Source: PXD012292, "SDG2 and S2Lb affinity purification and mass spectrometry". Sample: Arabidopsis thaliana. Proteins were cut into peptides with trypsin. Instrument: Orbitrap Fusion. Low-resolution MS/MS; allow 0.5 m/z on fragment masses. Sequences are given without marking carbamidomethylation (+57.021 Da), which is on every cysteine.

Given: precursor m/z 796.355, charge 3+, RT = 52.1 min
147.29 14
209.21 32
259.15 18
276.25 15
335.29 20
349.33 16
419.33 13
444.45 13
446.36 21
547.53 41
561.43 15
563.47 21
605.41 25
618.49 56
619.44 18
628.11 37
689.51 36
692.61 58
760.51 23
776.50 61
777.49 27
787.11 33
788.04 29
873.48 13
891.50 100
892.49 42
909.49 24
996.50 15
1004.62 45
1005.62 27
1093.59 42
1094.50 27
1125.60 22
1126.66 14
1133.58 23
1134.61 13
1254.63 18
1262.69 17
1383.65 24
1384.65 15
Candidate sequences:
1) AHPLWSGCSEEELDSAGDGLEK	0.99
Modified residues: only the fixed ones
Formula: C100H151N27O39S
Calculated mass: 2386.0383 Da
Share of listed intensity explained: 78%
Bond coverage: 16 of 21
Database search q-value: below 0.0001
Measured neutral mass: 2386.043 Da
Order taken from the database: A1-H2, P3-L4, S6-C8, G19-L20
Peaks accounted for:
891.50  y9+
776.50  y8+
692.61  b12++
618.49  y6+
1004.62  y10+
892.49  y9+ M+1
628.11  b11++
689.51  y7+
209.21  b2+
777.49  y8+ M+1
1005.62  y10+ M+1
605.41  b5+
1383.65  b12+
909.49  b8+
1133.58  y11+
1125.60  b10+
446.36  y4+
563.47  b10++
1254.63  b11+
259.15  y2-NH3+
619.44  y6+ M+1
1262.69  y12+
1384.65  b12+ M+1
996.50  b9+
561.43  y5+
276.25  y2+
147.29  y1+
1126.66  b10+ M+1
873.48  y9-H2O+
419.33  b4+
1134.61  y11+ M+1